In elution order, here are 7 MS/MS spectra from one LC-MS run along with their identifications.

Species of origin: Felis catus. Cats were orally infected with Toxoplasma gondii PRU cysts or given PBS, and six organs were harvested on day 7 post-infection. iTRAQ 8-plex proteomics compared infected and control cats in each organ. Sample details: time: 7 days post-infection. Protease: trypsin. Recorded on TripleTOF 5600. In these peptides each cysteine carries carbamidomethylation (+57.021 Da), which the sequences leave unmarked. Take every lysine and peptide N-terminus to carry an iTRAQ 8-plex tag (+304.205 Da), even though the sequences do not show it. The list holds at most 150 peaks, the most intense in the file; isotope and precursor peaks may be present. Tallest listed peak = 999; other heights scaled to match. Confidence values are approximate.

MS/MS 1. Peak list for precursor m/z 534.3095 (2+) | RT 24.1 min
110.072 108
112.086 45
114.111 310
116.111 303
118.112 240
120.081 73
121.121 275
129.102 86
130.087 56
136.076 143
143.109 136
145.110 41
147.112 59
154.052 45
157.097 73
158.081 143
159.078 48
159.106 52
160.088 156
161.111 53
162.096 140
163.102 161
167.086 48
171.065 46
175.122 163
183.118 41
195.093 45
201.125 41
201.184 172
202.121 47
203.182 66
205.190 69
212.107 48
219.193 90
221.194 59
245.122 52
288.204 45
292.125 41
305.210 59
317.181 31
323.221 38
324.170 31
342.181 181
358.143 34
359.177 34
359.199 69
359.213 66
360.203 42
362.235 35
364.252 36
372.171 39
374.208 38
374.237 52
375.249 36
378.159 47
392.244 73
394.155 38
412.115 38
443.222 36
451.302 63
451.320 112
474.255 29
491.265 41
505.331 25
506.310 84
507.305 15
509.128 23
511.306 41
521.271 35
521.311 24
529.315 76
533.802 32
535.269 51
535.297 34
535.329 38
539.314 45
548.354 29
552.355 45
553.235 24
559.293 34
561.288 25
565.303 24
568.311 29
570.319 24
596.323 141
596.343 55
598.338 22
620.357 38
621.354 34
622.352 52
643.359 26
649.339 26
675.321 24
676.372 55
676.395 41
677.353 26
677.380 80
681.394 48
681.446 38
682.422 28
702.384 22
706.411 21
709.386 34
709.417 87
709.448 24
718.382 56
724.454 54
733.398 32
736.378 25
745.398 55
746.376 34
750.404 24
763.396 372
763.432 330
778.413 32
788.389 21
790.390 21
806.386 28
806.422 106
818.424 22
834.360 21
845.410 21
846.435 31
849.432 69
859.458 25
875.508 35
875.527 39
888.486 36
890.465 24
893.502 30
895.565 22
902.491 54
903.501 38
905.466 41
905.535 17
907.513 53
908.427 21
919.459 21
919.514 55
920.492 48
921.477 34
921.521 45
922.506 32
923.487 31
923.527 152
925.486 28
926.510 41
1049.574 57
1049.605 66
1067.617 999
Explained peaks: {"112.086": "immonium R-NH3", "114.111": "reporter ion", "116.111": "reporter ion", "118.112": "reporter ion", "121.121": "reporter ion", "175.122": "y1", "245.122": "y2-NH3", "305.210": "cleaved tag", "342.181": "y3-NH3", "359.199": "y3", "364.252": "a1", "392.244": "b1", "511.306": "y5-H2O", "521.311": "b2-H2O", "529.315": "y5", "539.314": "b2", "596.343": "b3", "676.372": "y6", "709.417": "b4", "875.508": "b6-H2O", "893.502": "b6", "1067.617": "prec"}
Suggested sequence: SFGIPSR, probability 90%
Calculated mass: 1066.6078 Da; Precursor neutral mass: 1066.604 Da

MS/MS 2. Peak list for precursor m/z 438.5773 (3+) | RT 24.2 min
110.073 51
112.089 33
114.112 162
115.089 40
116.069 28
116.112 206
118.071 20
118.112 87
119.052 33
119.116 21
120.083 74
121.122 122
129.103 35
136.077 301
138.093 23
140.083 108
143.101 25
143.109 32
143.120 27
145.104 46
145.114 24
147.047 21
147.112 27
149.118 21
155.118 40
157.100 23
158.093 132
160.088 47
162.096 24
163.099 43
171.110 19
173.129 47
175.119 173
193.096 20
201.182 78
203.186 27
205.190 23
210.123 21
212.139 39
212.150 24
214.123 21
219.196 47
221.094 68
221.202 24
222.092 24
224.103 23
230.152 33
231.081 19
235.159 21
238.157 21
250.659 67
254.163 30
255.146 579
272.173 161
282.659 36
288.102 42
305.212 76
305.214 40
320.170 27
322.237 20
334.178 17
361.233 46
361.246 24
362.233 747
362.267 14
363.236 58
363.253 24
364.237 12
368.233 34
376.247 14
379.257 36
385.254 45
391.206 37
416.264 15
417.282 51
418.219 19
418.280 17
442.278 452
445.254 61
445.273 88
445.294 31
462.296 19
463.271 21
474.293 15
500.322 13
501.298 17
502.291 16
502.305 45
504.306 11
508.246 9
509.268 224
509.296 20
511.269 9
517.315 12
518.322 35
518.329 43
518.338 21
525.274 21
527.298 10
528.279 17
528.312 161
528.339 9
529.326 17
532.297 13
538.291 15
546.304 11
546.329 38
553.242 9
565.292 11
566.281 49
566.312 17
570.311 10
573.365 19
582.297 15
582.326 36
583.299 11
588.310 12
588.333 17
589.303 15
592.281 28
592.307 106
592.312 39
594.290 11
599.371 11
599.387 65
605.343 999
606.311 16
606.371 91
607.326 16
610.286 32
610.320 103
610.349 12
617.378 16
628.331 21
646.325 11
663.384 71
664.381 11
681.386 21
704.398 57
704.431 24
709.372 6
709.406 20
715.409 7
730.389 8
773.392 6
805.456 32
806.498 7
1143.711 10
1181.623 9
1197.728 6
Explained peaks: {"114.112": "reporter ion", "116.112": "reporter ion", "118.112": "reporter ion", "119.116": "reporter ion", "121.122": "reporter ion", "136.077": "immonium Y", "158.093": "y1-NH3", "175.119": "y1", "193.096": "int YG-CO", "221.094": "int YG", "254.163": "y2-H2O", "255.146": "y2-NH3", "272.173": "y2", "305.212": "cleaved tag", "334.178": "int YGL", "362.233": "b1", "363.236": "b1 iso1", "364.237": "b1 iso2", "368.233": "y3-NH3", "385.254": "y3", "442.278": "y4", "445.273": "b2-CH4SO", "509.268": "b2", "582.326": "a3", "588.310": "y5-NH3", "592.307": "b3-H2O", "605.343": "y5", "610.320": "b3", "681.386": "a4", "704.398": "y6", "709.372": "b4", "805.456": "y7"}
Suggested sequence: GM[Oxidation]TVYGLPR, probability 99%
Calculated mass: 1312.7116 Da; Precursor neutral mass: 1312.710 Da

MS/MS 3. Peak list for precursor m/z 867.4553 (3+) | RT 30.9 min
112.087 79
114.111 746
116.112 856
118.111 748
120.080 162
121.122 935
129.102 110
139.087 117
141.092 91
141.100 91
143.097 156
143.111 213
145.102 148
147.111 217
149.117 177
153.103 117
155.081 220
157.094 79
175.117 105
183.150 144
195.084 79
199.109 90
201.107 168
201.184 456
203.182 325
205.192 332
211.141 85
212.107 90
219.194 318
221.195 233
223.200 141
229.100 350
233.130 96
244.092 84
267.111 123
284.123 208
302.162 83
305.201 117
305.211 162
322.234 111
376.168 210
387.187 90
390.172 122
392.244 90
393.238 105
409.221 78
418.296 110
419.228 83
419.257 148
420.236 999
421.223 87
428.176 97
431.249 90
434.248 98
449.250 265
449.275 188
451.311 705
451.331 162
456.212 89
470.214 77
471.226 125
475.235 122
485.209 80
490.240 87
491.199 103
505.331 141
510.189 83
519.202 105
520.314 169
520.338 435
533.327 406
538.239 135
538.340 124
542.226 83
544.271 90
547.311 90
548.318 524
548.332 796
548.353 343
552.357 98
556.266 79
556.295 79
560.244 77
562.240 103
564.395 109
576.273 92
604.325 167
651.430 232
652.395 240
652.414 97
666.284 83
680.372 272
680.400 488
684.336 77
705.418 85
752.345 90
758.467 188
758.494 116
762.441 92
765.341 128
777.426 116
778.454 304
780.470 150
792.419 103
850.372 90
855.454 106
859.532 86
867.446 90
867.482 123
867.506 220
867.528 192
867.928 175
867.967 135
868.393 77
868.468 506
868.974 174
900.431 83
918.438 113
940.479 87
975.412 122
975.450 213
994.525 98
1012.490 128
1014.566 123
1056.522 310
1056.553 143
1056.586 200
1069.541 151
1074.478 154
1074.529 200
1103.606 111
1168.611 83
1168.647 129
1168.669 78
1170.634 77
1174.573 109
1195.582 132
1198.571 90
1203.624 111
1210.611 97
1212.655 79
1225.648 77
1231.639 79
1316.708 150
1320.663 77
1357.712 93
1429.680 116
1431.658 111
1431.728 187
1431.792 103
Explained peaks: {"114.111": "reporter ion", "116.112": "reporter ion", "118.111": "reporter ion", "121.122": "reporter ion", "305.211": "cleaved tag", "392.244": "b1", "431.249": "b2-H2O", "434.248": "y5++", "449.275": "b2", "451.311": "y1", "520.338": "a3", "548.332": "b3", "564.395": "y2", "604.325": "y9-H2O++", "651.430": "y3", "758.467": "b5", "780.470": "y4", "1014.566": "y6", "1103.606": "b8", "1168.647": "y8", "1225.648": "y9", "1231.639": "b9", "1357.712": "b11-H2O"}
Suggested sequence: SGVPLTEDQGSGPGFSESIK, probability 99%
Calculated mass: 2599.3591 Da; Precursor neutral mass: 2599.344 Da

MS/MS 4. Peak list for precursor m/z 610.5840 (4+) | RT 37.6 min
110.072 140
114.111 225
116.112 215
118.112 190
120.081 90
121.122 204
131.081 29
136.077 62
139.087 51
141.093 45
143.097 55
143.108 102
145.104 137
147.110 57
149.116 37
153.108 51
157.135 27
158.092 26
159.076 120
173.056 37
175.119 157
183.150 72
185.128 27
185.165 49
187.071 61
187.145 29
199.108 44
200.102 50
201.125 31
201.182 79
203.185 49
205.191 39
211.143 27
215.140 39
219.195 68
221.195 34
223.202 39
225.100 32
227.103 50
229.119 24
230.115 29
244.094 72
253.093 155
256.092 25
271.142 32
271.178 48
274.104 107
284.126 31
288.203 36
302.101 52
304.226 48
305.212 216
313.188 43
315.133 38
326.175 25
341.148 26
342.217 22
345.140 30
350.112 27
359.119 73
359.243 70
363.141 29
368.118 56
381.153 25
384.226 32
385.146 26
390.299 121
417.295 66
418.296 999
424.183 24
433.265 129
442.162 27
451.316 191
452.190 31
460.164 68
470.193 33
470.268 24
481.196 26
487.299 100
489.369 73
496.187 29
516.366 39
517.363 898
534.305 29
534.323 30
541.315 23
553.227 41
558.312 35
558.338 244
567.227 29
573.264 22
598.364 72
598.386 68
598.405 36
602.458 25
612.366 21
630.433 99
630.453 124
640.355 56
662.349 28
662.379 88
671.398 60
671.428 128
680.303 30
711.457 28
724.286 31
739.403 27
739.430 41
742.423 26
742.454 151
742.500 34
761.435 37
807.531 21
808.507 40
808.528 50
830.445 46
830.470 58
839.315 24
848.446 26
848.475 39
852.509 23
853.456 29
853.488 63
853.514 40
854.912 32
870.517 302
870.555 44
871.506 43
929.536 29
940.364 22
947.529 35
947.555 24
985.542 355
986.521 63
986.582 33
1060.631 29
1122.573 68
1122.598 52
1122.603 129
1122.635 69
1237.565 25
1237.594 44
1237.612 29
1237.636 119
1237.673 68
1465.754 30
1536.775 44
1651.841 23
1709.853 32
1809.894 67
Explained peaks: {"110.072": "immonium H", "114.111": "reporter ion", "116.112": "reporter ion", "118.112": "reporter ion", "121.122": "reporter ion", "131.081": "int TG-CO", "157.135": "int AL-CO", "158.092": "y1-NH3", "159.076": "int TG", "173.056": "int GD", "175.119": "y1", "185.128": "int AL", "187.071": "int DA", "187.145": "int IT-CO", "200.102": "int QA", "201.125": "int DI-CO", "215.140": "int IT", "225.100": "int DH-CO", "229.119": "int DI", "244.094": "int DQ", "253.093": "int DH", "256.092": "int TGD-H2O", "271.142": "int AQA", "271.178": "y2-NH3", "274.104": "int TGD", "288.203": "y2", "302.101": "int DAD", "305.212": "cleaved tag", "313.188": "int QAL", "315.133": "int DQA", "342.217": "y3-NH3", "345.140": "int TGDA", "359.119": "int GDAD", "359.243": "y3", "368.118": "int DHD", "381.153": "int HDQ", "384.226": "int QALA", "390.299": "a1", "418.296": "b1", "452.190": "int HDQA", "470.268": "y4-NH3", "487.299": "y4", "489.369": "a2", "517.363": "b2", "541.315": "y5-NH3", "558.338": "y5", "602.458": "a3", "630.453": "b3", "671.428": "y6", "742.454": "y7", "853.488": "y8-NH3", "854.912": "y16++", "870.517": "y8", "985.542": "y9", "1122.603": "y10", "1237.636": "y11", "1465.754": "y13", "1536.775": "y14", "1809.894": "y17"}
Suggested sequence: IVITGDADIDHDQALAQAIR, probability 99%
Calculated mass: 2438.3072 Da; Precursor neutral mass: 2438.307 Da

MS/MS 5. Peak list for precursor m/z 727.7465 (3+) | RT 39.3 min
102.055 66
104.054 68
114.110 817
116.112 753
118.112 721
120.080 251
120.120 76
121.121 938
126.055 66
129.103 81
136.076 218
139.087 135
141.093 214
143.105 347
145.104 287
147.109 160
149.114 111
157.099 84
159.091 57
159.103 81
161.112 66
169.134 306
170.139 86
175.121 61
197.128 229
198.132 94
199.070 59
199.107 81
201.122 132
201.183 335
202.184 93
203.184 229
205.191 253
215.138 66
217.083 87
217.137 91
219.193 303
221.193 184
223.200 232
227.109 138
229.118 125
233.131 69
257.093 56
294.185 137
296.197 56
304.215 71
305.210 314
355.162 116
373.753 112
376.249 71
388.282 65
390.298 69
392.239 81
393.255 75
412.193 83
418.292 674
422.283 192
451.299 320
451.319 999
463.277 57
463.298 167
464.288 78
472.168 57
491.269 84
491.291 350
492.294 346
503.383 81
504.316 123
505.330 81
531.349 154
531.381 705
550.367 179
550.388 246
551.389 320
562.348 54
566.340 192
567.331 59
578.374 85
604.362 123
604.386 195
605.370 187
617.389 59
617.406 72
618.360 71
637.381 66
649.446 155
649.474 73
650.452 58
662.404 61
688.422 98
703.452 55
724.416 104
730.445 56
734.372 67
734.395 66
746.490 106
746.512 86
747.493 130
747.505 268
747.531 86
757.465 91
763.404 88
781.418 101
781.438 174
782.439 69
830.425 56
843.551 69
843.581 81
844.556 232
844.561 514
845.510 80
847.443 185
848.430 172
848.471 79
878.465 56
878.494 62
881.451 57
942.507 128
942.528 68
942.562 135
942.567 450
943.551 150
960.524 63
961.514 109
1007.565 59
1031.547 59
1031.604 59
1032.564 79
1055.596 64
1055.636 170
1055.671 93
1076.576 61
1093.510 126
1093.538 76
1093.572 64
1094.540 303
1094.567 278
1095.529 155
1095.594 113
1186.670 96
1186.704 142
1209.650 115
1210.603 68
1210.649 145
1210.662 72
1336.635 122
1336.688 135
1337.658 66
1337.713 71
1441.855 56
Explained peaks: {"102.055": "immonium E", "104.054": "immonium M", "114.110": "reporter ion", "116.112": "reporter ion", "118.112": "reporter ion", "120.120": "reporter ion", "121.121": "reporter ion", "305.210": "cleaved tag", "390.298": "a1", "418.292": "b1", "451.319": "y1", "503.383": "a2", "531.381": "b2", "566.340": "y2", "637.381": "y3", "724.416": "y4", "757.465": "b4", "781.438": "y5", "782.439": "y5 iso1", "942.562": "b6", "1055.636": "b7", "1186.670": "b8"}
Suggested sequence: ILPEQGLMLTGSADK, probability 99%
Calculated mass: 2180.2336 Da; Precursor neutral mass: 2180.218 Da

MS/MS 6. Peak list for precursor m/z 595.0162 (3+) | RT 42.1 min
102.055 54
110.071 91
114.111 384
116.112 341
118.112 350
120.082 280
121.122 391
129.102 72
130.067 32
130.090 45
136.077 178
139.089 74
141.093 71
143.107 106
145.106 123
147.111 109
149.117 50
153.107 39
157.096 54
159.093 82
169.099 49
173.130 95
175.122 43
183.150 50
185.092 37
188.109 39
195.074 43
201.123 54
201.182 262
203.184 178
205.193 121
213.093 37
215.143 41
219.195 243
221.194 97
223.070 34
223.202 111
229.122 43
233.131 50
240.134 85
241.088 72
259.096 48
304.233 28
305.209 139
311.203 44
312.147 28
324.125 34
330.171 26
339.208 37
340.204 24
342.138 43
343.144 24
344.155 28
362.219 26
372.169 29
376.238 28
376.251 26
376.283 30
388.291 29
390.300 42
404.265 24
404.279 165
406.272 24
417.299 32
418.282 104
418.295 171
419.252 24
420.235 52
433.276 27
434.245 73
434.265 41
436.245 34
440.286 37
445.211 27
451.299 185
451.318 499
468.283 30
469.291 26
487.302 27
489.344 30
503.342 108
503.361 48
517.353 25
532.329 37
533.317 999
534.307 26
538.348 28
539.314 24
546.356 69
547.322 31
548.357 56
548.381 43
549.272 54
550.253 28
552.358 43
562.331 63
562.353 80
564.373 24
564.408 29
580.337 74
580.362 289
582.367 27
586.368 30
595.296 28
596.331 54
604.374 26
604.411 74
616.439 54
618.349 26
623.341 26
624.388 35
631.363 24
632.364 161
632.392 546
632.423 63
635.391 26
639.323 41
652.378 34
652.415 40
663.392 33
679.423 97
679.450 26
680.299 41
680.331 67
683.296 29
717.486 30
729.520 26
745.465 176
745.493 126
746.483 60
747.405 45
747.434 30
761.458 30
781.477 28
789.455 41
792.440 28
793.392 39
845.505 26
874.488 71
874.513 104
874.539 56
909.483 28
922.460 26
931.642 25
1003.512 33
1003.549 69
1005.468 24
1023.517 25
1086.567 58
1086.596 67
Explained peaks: {"102.055": "immonium E", "114.111": "reporter ion", "116.112": "reporter ion", "118.112": "reporter ion", "121.122": "reporter ion", "305.209": "cleaved tag", "390.300": "a1", "418.295": "b1", "451.318": "y1", "533.317": "b2", "562.353": "y2-H2O", "580.362": "y2", "632.392": "b3", "679.423": "y3", "745.465": "b4", "874.513": "b5", "1003.549": "b6", "1086.596": "b7-H2O"}
Suggested sequence: LDVIEETVEK, probability 99%
Calculated mass: 1782.0236 Da; Precursor neutral mass: 1782.027 Da

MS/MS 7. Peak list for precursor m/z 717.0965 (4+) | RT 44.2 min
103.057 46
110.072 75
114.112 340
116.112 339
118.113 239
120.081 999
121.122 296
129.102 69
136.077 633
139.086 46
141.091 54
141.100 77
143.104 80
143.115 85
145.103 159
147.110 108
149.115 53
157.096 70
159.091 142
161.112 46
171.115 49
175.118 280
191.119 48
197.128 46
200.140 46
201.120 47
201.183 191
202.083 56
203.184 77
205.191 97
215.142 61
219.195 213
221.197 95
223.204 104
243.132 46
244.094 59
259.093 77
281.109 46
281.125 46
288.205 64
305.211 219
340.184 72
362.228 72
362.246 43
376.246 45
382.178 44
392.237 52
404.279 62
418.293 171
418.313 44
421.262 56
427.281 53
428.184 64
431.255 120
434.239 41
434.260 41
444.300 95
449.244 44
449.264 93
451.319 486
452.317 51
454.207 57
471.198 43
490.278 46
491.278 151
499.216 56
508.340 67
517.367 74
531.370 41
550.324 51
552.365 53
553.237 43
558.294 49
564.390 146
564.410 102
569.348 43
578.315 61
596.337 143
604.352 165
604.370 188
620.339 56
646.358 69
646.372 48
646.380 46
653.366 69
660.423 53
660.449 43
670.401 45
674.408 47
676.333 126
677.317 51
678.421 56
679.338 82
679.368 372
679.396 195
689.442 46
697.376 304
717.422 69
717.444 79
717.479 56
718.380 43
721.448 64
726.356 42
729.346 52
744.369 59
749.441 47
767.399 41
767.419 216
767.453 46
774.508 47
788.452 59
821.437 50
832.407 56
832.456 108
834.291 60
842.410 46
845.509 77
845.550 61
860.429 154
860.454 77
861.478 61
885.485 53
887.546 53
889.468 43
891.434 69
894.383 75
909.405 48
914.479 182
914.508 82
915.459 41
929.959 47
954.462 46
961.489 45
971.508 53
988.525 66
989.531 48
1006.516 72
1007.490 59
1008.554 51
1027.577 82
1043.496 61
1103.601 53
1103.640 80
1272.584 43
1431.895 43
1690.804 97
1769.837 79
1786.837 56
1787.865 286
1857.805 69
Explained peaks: {"114.112": "reporter ion", "116.112": "reporter ion", "118.113": "reporter ion", "121.122": "reporter ion", "136.077": "immonium Y", "159.091": "immonium W", "175.118": "y1", "305.211": "cleaved tag", "362.228": "b1", "382.178": "int YFA", "421.262": "a2", "427.281": "y3-NH3", "431.255": "b2-H2O", "444.300": "y3", "449.264": "b2", "499.216": "int SFTY", "578.315": "b3-H2O", "596.337": "b3", "646.358": "y5", "679.368": "b4-H2O", "697.376": "b4", "744.369": "y6-NH3", "860.454": "b5", "971.508": "y8-NH3", "988.525": "y8", "989.531": "y8 iso1", "1272.584": "y10-NH3", "1690.804": "y14", "1769.837": "y15-H2O", "1787.865": "y15"}
Suggested sequence: GSFTYFAPSNEAWDNLDSDIRR, probability 99%
Calculated mass: 2864.3672 Da; Precursor neutral mass: 2864.357 Da